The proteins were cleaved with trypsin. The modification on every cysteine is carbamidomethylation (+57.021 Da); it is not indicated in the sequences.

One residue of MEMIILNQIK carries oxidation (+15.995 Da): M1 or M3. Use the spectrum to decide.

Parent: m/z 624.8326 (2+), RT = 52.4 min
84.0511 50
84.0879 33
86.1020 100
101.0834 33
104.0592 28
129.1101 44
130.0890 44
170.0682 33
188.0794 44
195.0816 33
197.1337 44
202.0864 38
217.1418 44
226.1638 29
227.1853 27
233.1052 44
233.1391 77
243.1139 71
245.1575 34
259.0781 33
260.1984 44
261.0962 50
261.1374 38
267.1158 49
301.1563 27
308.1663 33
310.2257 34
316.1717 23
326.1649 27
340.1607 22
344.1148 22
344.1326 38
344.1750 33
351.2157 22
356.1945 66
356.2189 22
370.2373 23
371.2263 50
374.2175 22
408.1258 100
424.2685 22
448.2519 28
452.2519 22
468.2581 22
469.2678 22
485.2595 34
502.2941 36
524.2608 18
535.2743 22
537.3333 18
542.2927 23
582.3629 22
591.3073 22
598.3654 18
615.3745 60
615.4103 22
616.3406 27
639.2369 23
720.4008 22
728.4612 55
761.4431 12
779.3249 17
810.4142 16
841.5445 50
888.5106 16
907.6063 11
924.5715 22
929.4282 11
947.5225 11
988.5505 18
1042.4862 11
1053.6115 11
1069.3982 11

The fragment evidence, b(2) at 261.0962 and y(8) at 988.5505, agrees with M3 but not with M1. The modification sits at M3, so the peptide is MEM(ox)IILNQIK.

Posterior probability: 0.98
Ion assignments:
- y(1)-NH3, 130.09
- y(2), 260.20
- b(2), 261.10
- int. LNQ, 356.19
- y(6)-NH3++, 356.22
- y(3)-H2O, 370.24
- y(3)-NH3, 371.23
- b(3), 408.13
- int. ILNQ, 469.27
- y(4)-NH3, 485.26
- y(4), 502.29
- y(5)-NH3, 598.37
- y(5), 615.37
- precursor-NH3++, 616.34
- y(6), 728.46
- y(7), 841.54
- y(8)-CH4SO, 924.57
- y(8), 988.55
- y(9)-CH4SO, 1053.61